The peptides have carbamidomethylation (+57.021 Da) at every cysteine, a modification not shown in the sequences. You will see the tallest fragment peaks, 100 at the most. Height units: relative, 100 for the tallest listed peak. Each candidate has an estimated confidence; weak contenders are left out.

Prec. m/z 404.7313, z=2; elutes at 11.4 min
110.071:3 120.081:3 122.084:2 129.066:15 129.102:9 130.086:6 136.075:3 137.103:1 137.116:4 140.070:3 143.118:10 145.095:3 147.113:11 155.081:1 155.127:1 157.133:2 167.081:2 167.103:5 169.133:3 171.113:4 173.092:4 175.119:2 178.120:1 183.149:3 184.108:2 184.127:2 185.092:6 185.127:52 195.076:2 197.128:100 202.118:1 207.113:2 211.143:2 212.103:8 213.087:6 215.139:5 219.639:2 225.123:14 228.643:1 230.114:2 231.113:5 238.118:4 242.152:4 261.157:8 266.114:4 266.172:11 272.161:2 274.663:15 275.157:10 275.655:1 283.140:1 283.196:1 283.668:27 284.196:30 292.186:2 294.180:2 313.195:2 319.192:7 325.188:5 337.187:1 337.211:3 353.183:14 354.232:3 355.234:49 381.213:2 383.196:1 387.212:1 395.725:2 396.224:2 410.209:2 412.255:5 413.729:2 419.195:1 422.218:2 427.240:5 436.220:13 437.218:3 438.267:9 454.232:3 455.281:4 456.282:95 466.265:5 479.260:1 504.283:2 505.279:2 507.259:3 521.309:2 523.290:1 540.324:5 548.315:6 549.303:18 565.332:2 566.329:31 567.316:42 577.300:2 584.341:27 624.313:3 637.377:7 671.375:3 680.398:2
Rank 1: QLYVASK (very likely, 90%)
Calculated monoisotopic mass: 807.4491 Da
Precursor error: -1.2 ppm
Intensity explained: 15%
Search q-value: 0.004
Protein match: Dedicator of cytokinesis protein 2 (DOCK2, Q92608)
Protein positions: 104-110
Stretches of unproven order: Y3-V4, A5-S6
Ion assignments: 567.316: y5, 549.303: y5-H2O, 225.123: b2-NH3, 147.113: y1, 275.157: y5-H2O^2, 129.102: y1-H2O, 130.086: y1-NH3, 242.152: b2, 136.075: imm(Y), 396.224: precursor-NH3^2, 395.725: precursor-H2O^2, 680.398: y6, 504.283: b4

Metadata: Organism of origin: Homo sapiens. The sample: strain: PC-3; material: cells; extract: streptavidin pull-down of APEX-biotinylated proteins; silac mix: light empty-vector APEX control and heavy APEX-G3BP1. Proteins were digested with trypsin. Data were collected with HCD fragmentation on Orbitrap Fusion Lumos.